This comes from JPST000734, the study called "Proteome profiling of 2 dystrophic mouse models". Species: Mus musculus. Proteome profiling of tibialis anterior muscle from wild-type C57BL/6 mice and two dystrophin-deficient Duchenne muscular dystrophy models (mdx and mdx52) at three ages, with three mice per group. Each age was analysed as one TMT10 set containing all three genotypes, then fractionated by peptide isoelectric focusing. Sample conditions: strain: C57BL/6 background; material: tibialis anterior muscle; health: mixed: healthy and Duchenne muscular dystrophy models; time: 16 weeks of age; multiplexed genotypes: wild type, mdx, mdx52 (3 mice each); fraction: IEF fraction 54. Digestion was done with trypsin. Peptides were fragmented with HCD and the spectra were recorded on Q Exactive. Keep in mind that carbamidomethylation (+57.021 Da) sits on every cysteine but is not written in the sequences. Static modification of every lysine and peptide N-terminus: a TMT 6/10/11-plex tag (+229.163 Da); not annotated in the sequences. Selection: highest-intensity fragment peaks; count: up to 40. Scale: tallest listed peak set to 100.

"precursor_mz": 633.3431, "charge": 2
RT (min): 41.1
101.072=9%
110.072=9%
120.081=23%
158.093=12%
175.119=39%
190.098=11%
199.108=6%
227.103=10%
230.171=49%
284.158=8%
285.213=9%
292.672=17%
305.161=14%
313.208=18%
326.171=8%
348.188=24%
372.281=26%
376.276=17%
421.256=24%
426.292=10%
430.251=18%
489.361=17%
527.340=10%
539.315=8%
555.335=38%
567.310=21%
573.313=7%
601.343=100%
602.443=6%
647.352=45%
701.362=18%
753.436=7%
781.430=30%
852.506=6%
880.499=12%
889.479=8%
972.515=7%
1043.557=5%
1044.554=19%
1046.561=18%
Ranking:
1. M(ox)IEPEVFR (very high, 99%)
Modifications: oxidation on M1 | Elemental formula: C54[13C]4H93N12[15N]O16S | Calculated mass: 1264.6688 Da | Explained intensity: 55% | Cleavages seen: 4 of 7 | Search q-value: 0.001 | Source protein: Ryanodine receptor 1 (Ryr1, E9PZQ0) | Protein positions: 1867-1874 | Precursor neutral mass: 1264.672 Da
Fragment assignments:
* 175.12 = y1
* 421.26 = y3
* 647.35 = y5
* 889.48 = y7
* 158.09 = y1-NH3
* 305.16 = y2-NH3
* 426.29 = b2-CH4SO
* 555.34 = b3-CH4SO
* 781.43 = b5-CH4SO
* 880.50 = b6-CH4SO
* 601.34 = p-CH4SO++
* 326.17 = int(PEV)
* 120.08 = F immonium
* 230.17 = tag ion